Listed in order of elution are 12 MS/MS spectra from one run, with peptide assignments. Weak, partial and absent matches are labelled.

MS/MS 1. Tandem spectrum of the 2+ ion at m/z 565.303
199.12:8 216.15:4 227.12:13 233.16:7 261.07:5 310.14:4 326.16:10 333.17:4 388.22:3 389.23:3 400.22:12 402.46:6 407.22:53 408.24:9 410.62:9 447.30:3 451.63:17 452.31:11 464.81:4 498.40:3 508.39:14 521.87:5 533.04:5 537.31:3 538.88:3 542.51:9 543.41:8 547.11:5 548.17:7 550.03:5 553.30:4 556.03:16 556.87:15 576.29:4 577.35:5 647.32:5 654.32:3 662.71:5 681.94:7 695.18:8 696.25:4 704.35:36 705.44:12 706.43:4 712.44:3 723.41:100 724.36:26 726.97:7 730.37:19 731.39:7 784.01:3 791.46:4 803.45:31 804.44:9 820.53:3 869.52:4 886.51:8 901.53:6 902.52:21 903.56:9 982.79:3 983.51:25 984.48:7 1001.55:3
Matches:
  [+57.0215]-SVRPPEPYK (confidence 55%)
  something unlisted (confidence 45%)
Measured neutral mass: 1128.591 Da
Ions assigned: {"a2": 216.15, "b2-NH3": 227.12, "y2": 310.14, "b3": 400.22, "y3": 407.22, "y3 isotope": 408.24, "b5-H2O": 576.29, "b5-NH3": 577.35, "y6-H2O": 712.44, "b6": 723.41, "b6 isotope": 724.36, "y6": 730.37, "y6 isotope": 731.39, "b7-NH3": 803.45, "b7-NH3 isotope": 804.44, "b7": 820.53, "y7-NH3": 869.52, "y7": 886.51, "b8": 983.51, "b8 isotope": 984.48}

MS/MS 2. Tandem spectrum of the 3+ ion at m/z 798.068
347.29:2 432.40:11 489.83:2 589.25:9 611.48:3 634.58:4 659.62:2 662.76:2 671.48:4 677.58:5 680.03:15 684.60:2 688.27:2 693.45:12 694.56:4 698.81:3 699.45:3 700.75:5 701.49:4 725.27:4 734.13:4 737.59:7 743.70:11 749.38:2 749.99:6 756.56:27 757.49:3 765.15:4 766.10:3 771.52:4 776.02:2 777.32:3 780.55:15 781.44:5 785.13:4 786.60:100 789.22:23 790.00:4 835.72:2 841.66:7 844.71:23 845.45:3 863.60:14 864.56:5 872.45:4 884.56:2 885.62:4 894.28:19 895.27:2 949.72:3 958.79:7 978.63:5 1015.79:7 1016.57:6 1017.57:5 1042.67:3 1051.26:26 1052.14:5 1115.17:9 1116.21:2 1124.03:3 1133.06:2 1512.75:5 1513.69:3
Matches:
  QYANEVTLDHNEN[+0.9840]GIPHALKK (confidence 98%)
Modified residues: deamidation on N13
Bond coverage: 10 of 20
Protein: Haloacid dehalogenase-like hydrolase (NWMN_1243, A0A0H3K7X2)
Taxon: Staphylococcus aureus
Measured neutral mass: 2391.182 Da
Order not shown by the fragments: Q1-Y2, N4-E5, T7-L8, N11-E12, G14-I15, P16-K21
Ions assigned: {"y8++": 432.40, "y9++": 489.83, "b5-NH3": 589.25, "y11++": 611.48, "y12++": 680.03, "b6-NH3": 688.27, "y6": 693.45, "y6 isotope": 694.56, "y13++": 737.59, "b20-H2O+++ or b20-NH3+++": 743.70, "b13-H2O++": 756.56, "b7-NH3": 789.22, "y15++": 844.71, "y8": 863.60, "y8 isotope": 864.56, "y16++": 894.28, "y9": 978.63, "y18++": 1015.79, "y19++": 1051.26}

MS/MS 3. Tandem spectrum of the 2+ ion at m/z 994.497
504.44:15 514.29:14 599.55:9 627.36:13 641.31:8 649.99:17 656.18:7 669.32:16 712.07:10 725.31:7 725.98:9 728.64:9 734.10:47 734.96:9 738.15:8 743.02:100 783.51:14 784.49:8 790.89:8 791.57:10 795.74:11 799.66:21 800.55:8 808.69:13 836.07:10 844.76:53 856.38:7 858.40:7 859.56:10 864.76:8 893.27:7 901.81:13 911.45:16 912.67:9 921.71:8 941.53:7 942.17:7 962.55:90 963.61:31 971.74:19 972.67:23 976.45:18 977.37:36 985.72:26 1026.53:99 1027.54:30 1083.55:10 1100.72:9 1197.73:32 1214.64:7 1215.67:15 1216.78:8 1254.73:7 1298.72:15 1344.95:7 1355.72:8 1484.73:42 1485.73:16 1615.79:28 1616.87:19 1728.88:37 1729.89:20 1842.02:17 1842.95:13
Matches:
  [+57.0215]-VNNEIRQDGNTGEMILK (confidence 70%)
  something unlisted (confidence 30%)
Measured neutral mass: 1986.979 Da
Ions assigned: {"y4": 504.44, "b4": 514.29, "b5": 627.36, "b11++": 649.99, "y13++": 738.15, "b13++": 743.02, "b6": 783.51, "b6 isotope": 784.49, "y7": 791.57, "y15++": 859.56, "b7": 911.45, "b16++": 921.71, "y9": 962.55, "y9 isotope": 963.61, "p-H2O++": 985.72, "b8": 1026.53, "b8 isotope": 1027.54, "b9": 1083.55, "b10": 1197.73, "b11": 1298.72, "b12": 1355.72, "b13": 1484.73, "b13 isotope": 1485.73, "b14": 1615.79, "b14 isotope": 1616.87, "b15": 1728.88, "b15 isotope": 1729.89, "b16": 1842.02, "b16 isotope": 1842.95}

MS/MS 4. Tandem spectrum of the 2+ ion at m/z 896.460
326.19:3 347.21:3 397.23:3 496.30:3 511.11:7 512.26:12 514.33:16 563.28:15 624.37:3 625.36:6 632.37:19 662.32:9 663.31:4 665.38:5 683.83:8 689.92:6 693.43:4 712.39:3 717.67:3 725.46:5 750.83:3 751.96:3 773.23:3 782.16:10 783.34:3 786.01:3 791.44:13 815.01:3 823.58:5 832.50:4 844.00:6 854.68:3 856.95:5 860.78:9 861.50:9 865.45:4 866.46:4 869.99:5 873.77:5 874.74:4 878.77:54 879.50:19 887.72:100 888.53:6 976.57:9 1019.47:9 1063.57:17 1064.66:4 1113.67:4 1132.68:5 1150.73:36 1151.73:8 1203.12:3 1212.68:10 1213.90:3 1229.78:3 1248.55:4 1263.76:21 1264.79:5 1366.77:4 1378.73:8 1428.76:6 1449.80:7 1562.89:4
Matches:
  QTIADLSSK[+57.0215]EVSEATR (confidence 75%)
  something unlisted (confidence 25%)
Measured neutral mass: 1790.905 Da
Ions assigned: {"b3-NH3": 326.19, "y3": 347.21, "b4-NH3": 397.23, "b5-NH3": 512.26, "y5": 563.28, "b6-H2O": 624.37, "b6-NH3": 625.36, "y11++": 632.37, "y6": 662.32, "y6 isotope": 663.31, "y12++": 689.92, "b7-NH3": 712.39, "y13++": 725.46, "y14++": 782.16, "y7": 791.44, "y15++": 832.50, "p-H2O++": 887.72, "y8": 976.57, "y9": 1063.57, "y9 isotope": 1064.66, "b10-NH3": 1113.67, "y10-H2O": 1132.68, "y10": 1150.73, "y10 isotope": 1151.73, "b11-NH3": 1212.68, "b11": 1229.78, "y11": 1263.76, "y11 isotope": 1264.79, "y12": 1378.73, "b13-NH3": 1428.76, "y13": 1449.80, "y14": 1562.89}

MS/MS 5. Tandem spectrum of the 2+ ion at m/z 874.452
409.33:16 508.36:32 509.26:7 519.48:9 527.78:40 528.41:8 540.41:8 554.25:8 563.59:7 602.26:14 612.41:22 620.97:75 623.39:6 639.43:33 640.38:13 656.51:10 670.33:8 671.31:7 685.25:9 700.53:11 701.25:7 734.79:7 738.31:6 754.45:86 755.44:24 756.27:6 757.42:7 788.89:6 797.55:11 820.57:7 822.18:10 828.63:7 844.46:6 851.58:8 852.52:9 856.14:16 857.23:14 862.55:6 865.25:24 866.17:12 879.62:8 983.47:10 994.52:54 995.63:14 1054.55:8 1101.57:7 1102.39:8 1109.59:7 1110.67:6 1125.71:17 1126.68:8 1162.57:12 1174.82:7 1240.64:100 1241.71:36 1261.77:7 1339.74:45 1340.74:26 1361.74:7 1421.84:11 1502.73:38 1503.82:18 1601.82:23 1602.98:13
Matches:
  [+57.0215]-LRNVVDDNAADVYVK (confidence 65%)
  something unlisted (confidence 35%)
Measured neutral mass: 1746.889 Da
Ions assigned: {"y3": 409.33, "y4": 508.36, "y4 isotope": 509.26, "b9++": 527.78, "b4": 540.41, "b11++": 620.97, "y5": 623.39, "b5": 639.43, "b5 isotope": 640.38, "b12++": 670.33, "b6": 754.45, "b6 isotope": 755.44, "b7-NH3": 852.52, "y8-NH3": 862.55, "y8": 879.62, "b8": 983.47, "y9": 994.52, "y9 isotope": 995.63, "b9": 1054.55, "y10": 1109.59, "y10 isotope": 1110.67, "b10": 1125.71, "b10 isotope": 1126.68, "b11": 1240.64, "b11 isotope": 1241.71, "b12": 1339.74, "b12 isotope": 1340.74, "y13": 1421.84, "b13": 1502.73, "b13 isotope": 1503.82, "b14": 1601.82, "b14 isotope": 1602.98}

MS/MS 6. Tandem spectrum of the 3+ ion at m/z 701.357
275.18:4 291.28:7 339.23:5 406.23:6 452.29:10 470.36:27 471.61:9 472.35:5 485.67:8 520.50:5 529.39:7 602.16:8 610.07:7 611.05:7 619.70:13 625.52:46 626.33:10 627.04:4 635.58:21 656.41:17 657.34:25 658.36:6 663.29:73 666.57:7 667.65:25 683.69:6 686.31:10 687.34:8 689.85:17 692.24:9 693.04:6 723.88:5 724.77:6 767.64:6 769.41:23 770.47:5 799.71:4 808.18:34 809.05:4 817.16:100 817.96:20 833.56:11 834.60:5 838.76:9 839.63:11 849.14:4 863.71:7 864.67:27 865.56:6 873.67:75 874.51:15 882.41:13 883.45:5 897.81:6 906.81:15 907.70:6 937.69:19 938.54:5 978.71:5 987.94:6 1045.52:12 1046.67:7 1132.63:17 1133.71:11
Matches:
  DLKLPEHHSYIISYN[+0.9840]GSK (confidence 98%)
Modified residues: deamidation on N15
Bond coverage: 14 of 17
Protein: Haloacid dehalogenase-like hydrolase (NWMN_1243, A0A0H3K7X2)
Taxon: Staphylococcus aureus
Measured neutral mass: 2101.049 Da
Order not shown by the fragments: P5-H7, G16-S17
Ions assigned: {"y3": 291.28, "b3-H2O": 339.23, "y4": 406.23, "b4-H2O": 452.29, "b4": 470.36, "b9++": 529.39, "b10++": 611.05, "y16+++": 625.52, "y11++": 635.58, "y6": 656.41, "y17+++": 663.29, "b11++": 667.65, "b12++": 723.88, "b13++": 767.64, "y7": 769.41, "y7 isotope": 770.47, "y14-H2O++": 808.18, "y14++": 817.16, "b7": 833.56, "b7 isotope": 834.60, "b14++": 849.14, "y15-H2O++": 864.67, "y15++": 873.67, "y8": 882.41, "y8 isotope": 883.45, "b15++": 906.81, "y16++": 937.69, "b17++": 978.71, "y9": 1045.52, "y9 isotope": 1046.67, "y10": 1132.63, "y10 isotope": 1133.71}

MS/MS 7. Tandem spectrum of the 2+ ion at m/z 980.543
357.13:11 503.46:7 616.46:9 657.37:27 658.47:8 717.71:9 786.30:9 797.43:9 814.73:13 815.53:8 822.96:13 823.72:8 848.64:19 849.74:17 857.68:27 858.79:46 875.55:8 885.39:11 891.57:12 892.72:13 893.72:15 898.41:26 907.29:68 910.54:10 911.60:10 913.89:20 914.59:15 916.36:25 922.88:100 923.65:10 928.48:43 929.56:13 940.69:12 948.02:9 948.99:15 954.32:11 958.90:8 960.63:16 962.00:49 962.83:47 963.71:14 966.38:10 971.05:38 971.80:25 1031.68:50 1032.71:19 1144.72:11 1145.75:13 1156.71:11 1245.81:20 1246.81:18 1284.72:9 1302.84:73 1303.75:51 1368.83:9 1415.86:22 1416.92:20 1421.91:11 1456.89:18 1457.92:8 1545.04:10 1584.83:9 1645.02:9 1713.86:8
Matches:
  DKATQLGTIANETIKEVK picked at isotope +1 (confidence 99%)
Modified residues: none
Bond coverage: 14 of 17
Protein: Uncharacterized protein (NWMN_1645, A0A0H3K8U0)
Taxon: Staphylococcus aureus
Measured neutral mass: 1959.071 Da (M+1 peak)
Order not shown by the fragments: T4-Q5, N11-T13
Ions assigned: {"y4": 503.46, "y5": 616.46, "b6": 657.37, "b6 isotope": 658.47, "b8-H2O": 797.43, "b8": 815.53, "y15++": 822.96, "b16++": 857.68, "y16++": 858.79, "b17++": 907.29, "b9-H2O": 910.54, "y17++": 922.88, "b9": 928.48, "b9 isotope": 929.56, "y8": 960.63, "p-H2O++": 971.05, "y9": 1031.68, "y9 isotope": 1032.71, "y10": 1144.72, "y11": 1245.81, "y11 isotope": 1246.81, "y12": 1302.84, "y12 isotope": 1303.75, "y13": 1415.86, "y13 isotope": 1416.92, "b14": 1456.89, "b14 isotope": 1457.92, "b15": 1584.83, "y15": 1645.02, "b16": 1713.86}

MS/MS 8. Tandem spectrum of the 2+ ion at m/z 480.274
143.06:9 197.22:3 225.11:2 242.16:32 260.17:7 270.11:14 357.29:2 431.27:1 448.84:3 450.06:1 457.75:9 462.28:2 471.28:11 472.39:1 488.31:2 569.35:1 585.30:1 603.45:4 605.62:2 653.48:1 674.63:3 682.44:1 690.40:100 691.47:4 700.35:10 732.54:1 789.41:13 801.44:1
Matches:
  [+57.0215]-IVSDLDLK (confidence 85%)
  something unlisted (confidence 15%)
Modified residues: carbamidomethylation on the N-terminus
Bond coverage: 5 of 7
Protein: Phosphoglycerate kinase (pgk, A6QF82)
Taxon: Staphylococcus aureus
Measured neutral mass: 958.533 Da
Order not shown by the fragments: L5-D6, L7-K8
Ions assigned: {"a1": 143.06, "a2": 242.16, "y2": 260.17, "b2": 270.11, "y4": 488.31, "y5": 603.45, "y6": 690.40, "y6 isotope": 691.47, "b6": 700.35, "y7": 789.41}

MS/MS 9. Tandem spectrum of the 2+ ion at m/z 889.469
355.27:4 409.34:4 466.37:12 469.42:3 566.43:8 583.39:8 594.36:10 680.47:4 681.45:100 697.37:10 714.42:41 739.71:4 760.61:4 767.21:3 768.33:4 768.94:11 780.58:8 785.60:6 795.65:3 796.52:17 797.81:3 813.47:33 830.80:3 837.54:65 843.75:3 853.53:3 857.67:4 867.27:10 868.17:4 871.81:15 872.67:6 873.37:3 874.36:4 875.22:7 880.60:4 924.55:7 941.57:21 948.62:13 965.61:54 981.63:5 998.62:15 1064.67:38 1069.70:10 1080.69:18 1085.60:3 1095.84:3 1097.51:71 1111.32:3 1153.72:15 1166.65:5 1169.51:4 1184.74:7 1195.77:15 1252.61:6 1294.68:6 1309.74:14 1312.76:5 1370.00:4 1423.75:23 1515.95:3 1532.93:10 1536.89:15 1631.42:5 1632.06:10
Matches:
  [+57.0215]-ALLNNMVQGVSQGYVK (confidence 60%)
  something unlisted (confidence 40%)
Measured neutral mass: 1776.923 Da
Ions assigned: {"b3": 355.27, "y3": 409.34, "y4": 466.37, "b4": 469.42, "b5-NH3": 566.43, "b5": 583.39, "y5": 594.36, "y6": 681.45, "b6-NH3": 697.37, "b6": 714.42, "y14++": 768.94, "y7": 780.58, "a7": 785.60, "b7-H2O": 795.65, "b7-NH3": 796.52, "b7": 813.47, "y8": 837.54, "p-H2O++": 880.60, "b8-NH3": 924.55, "b8": 941.57, "y9-NH3": 948.62, "y9": 965.61, "b9-NH3": 981.63, "b9": 998.62, "y10": 1064.67, "a10": 1069.70, "b10-NH3": 1080.69, "b10": 1097.51, "b11-H2O": 1166.65, "b11": 1184.74, "y11": 1195.77, "b12-H2O": 1294.68, "y12": 1309.74, "b12": 1312.76, "y13": 1423.75, "b14-NH3": 1515.95, "b14": 1532.93, "y14": 1536.89, "b15 or y15-H2O": 1632.06}

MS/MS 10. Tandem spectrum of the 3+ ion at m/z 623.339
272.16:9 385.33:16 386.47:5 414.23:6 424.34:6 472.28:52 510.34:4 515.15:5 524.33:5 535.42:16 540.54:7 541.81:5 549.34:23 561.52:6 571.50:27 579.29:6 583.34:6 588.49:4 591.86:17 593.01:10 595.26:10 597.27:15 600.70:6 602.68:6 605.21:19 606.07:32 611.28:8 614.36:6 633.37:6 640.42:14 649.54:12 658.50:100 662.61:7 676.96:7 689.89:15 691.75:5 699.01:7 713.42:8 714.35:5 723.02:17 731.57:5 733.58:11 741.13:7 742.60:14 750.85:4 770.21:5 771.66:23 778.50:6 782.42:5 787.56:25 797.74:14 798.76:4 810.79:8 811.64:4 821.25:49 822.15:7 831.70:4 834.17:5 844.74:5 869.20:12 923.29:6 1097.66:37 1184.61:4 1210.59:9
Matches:
  MYEFLDK[+57.0215]LISVSLPR (confidence 70%)
  something unlisted (confidence 30%)
Measured neutral mass: 1866.995 Da
Ions assigned: {"y2": 272.16, "y3": 385.33, "b3": 424.34, "y4": 472.28, "y9++": 535.42, "b8++": 549.34, "y5": 571.50, "b9-H2O++ or b9-NH3++": 597.27, "b9++": 606.07, "y11++ or b10++": 649.54, "y6": 658.50, "b11-H2O++": 689.89, "b11++": 699.01, "y12++": 723.02, "b12-H2O++": 733.58, "b12++": 742.60, "y7": 771.66, "y13++": 787.56, "y14++": 869.20, "b8": 1097.66, "b9": 1210.59}

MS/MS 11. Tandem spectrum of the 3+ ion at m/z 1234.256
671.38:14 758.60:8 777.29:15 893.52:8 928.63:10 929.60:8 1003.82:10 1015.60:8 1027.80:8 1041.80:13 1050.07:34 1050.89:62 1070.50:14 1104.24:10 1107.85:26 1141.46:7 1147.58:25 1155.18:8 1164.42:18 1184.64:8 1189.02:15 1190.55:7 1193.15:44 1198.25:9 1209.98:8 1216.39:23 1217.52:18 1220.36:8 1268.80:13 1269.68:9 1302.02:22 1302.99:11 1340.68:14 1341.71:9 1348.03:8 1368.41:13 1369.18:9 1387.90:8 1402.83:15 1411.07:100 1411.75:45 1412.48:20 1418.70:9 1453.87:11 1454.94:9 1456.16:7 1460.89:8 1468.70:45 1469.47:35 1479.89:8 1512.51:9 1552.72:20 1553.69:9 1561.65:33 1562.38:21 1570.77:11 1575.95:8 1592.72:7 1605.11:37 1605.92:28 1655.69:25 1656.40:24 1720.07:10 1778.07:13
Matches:
  FNETSWDSMFAGLDAGRFDVIAN[+0.9840]QVGINPDREK (confidence 70%)
  FNETSWDSMFAGLDAGRFDVIANQ[+0.9840]VGINPDREK (confidence 15%)
  FNETSWDSMFAGLDAGRFDVIANQVGIN[+0.9840]PDREK (confidence 5%)
Protein: Amino acid ABC transporter, amino acid-binding protein (NWMN_2313, A0A0H3KAB2)
Taxon: Staphylococcus aureus
Measured neutral mass: 3699.746 Da
Ions assigned for the leading candidate: {"y6": 758.60, "y8": 928.63, "y9": 1027.80, "y28+++ or y19-H2O++": 1041.80, "y19++": 1050.89, "a9 or y29+++": 1070.50, "y31+++": 1147.58, "y21++": 1164.42, "y22++": 1193.15, "b22++": 1216.39, "y24++": 1302.02, "y26++": 1411.07, "y27++": 1468.70, "y28++": 1561.65, "y29++": 1605.11, "b15-NH3 or y30++": 1655.69, "b32++": 1778.07}

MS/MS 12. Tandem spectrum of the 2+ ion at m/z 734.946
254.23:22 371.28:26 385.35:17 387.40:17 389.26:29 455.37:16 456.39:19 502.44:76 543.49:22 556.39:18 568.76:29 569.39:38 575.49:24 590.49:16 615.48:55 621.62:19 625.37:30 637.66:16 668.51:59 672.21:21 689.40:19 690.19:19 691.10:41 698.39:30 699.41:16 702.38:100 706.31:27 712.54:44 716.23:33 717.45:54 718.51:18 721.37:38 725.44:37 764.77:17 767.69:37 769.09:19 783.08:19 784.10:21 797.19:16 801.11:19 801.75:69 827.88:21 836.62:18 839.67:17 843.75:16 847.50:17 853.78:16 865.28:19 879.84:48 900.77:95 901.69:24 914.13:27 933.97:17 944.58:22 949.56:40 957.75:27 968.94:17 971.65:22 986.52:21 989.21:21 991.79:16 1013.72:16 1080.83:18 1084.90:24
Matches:
  [+26.0157]-GGLMALVVSLIELK (confidence 85%)
  something unlisted (confidence 15%)
Modified residues: an acetaldehyde adduct on the N-terminus
Bond coverage: 9 of 13
Protein: Probable succinyl-diaminopimelate desuccinylase (NWMN_1929, A0A0H3K9H0)
Taxon: Staphylococcus aureus
Measured neutral mass: 1467.877 Da
Order not shown by the fragments: G1-L3, E12-K14
Ions assigned: {"b3": 254.23, "y3-H2O": 371.28, "b4": 385.35, "y3": 389.26, "b5": 456.39, "y4": 502.44, "b6": 569.39, "y5": 615.48, "b7": 668.51, "y6": 702.38, "b8": 767.69, "y7": 801.75, "b9-H2O": 836.62, "y8": 900.77, "y8 isotope": 901.69, "b10-H2O": 949.56, "y9": 1013.72, "b11": 1080.83, "y10": 1084.90}

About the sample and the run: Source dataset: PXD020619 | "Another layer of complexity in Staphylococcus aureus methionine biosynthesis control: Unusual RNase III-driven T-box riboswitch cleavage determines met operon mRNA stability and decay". The sample was obtained from Staphylococcus aureus subsp. aureus str. Newman. Sample details: strain: Newman; material: cells; medium: chemically defined medium without methionine; treatment: methionine addition after methionine deprivation; dose: 10 mM methionine; time: 240 min after methionine addition; method: Orbitrap Elite, label-free. The enzyme used for digestion was trypsin. MS2 fragmentation method: CID. Expect fragment mass errors of up to 0.5 m/z.